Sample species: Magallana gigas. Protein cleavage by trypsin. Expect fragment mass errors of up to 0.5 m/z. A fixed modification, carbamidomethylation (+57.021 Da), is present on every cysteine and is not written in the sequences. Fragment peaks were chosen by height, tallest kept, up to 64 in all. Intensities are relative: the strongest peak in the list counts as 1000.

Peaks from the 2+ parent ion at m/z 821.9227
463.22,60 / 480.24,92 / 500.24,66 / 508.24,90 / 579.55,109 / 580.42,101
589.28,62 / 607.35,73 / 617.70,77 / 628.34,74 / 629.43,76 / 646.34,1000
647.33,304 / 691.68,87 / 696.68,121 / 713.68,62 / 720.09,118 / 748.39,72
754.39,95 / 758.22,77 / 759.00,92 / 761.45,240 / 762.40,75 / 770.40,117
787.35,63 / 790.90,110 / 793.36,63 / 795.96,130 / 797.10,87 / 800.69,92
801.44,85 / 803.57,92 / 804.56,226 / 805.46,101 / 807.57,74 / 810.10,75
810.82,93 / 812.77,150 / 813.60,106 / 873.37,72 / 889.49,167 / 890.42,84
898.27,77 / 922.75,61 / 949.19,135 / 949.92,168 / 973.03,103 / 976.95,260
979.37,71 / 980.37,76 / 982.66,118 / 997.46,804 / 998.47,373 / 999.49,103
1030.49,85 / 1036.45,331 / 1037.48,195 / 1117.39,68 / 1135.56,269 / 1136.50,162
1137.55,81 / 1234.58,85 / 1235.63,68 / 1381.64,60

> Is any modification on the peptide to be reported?
No, none to report.

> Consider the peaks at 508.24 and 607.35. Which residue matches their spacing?
gap=99.11; residue=valine (V); residue mass=99.07

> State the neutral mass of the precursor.
(m/z − 1.00728) × 2 = 1641.831 Da.

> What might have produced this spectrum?
GFGFVVFKDPSTVDK
ID confidence: 90%
Next best: n/a

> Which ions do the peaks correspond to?
480.24: a(5); 508.24: b(5); 589.28: b(6)-18; 607.35: b(6); 628.34: y(6)-18; 629.43: y(6)-17; 646.34: y(6); 647.33: y(6) M+1; 720.09: y(13)^2; 754.39: b(7); 761.45: y(7); 762.40: y(7) M+1; 793.36: y(14)^2; 812.77: precursor-18^2; 889.49: y(8); 890.42: y(8) M+1; 979.37: b(9)-18; 980.37: b(9)-17; 997.46: b(9); 998.47: b(9) M+1; 1036.45: y(9); 1037.48: y(9) M+1; 1135.56: y(10); 1136.50: y(10) M+1; 1234.58: y(11); 1235.63: y(11) M+1

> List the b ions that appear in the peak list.
b5, b6, b7 and b9.

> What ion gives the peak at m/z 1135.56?
The signal at m/z 1135.56 is annotated y(10): the last 10 residues (VFKDPSTVDK), charge 1+.

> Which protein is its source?
Heterogeneous nuclear ribonucleoprotein A/B (CGI_10020922, K1PNI6), residues 100 to 114 (not unique: other genes encoding it, 4).

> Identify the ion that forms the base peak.
Assignment for m/z 646.34: y(6), i.e. the last 6 residues (PSTVDK), charge 1+.